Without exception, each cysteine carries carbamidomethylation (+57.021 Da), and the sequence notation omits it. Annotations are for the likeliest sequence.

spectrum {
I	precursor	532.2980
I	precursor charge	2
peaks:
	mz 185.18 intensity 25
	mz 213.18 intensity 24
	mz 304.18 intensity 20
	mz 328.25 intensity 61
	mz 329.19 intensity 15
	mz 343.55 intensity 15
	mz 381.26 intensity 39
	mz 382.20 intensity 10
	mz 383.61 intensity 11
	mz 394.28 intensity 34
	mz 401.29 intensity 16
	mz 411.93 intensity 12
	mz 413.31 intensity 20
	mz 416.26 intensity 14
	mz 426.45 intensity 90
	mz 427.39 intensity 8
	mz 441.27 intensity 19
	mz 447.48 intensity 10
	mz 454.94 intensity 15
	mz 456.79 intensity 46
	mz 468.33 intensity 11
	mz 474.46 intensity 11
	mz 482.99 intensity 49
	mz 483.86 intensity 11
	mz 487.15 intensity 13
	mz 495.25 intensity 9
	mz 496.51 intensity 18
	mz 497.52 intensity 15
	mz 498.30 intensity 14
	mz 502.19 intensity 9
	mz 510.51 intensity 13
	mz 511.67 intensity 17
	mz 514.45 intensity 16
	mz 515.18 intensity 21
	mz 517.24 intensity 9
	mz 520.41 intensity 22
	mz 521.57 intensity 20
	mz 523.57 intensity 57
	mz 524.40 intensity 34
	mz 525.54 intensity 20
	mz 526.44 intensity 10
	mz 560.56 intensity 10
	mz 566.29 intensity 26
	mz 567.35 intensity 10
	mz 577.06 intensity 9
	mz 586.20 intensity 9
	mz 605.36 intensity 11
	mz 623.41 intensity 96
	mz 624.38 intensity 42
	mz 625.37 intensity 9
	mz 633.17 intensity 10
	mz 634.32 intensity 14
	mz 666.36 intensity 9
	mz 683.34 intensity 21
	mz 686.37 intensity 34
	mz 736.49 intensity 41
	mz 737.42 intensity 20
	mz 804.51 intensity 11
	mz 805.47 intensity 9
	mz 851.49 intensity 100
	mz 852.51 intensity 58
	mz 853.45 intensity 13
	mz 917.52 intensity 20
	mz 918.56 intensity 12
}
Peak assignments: 381.26 [y3]; 566.29 [y5]; 623.41 [y6]; 736.49 [y7]; 851.49 [y8]; 426.45 [y8^2]; 482.99 [y9^2]; 213.18 [b2]; 328.25 [b3]; 441.27 [b4]; 683.34 [b7]; 917.52 [b9]; 666.36 [b7-NH3]; 185.18 [a2]; 413.31 [a4]; 523.57 [precursor-H2O^2]; 382.20 [y3+i]; 567.35 [y5+i]; 624.38 [y6+i]; 737.42 [y7+i]; 852.51 [y8+i]; 918.56 [b9+i]
Interpretation: VLDLGGQPHK
Chance of being right: 0.99
Modifications: none; Chemical formula: C47H78N14O14; Backbone bonds with an ion: 7 of 9; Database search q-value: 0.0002; From protein: 6-phosphogluconate dehydrogenase (CHLRE_09g401997v5, A0A2K3DF25)

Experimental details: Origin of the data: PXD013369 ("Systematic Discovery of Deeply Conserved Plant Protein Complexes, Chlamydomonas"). The sample was taken from Chlamydomonas reinhardtii. Sample details: run type: fraction series; strain: UTEX 2337 (cell wall-less); material: whole cells; extract: nuclear extract (CelLytic PN kit); method: size exclusion fractionation (BioSep-SEC-s4000), Orbitrap Fusion; fraction: 27. enzyme=trypsin. Expect fragment mass errors of up to 0.5 m/z.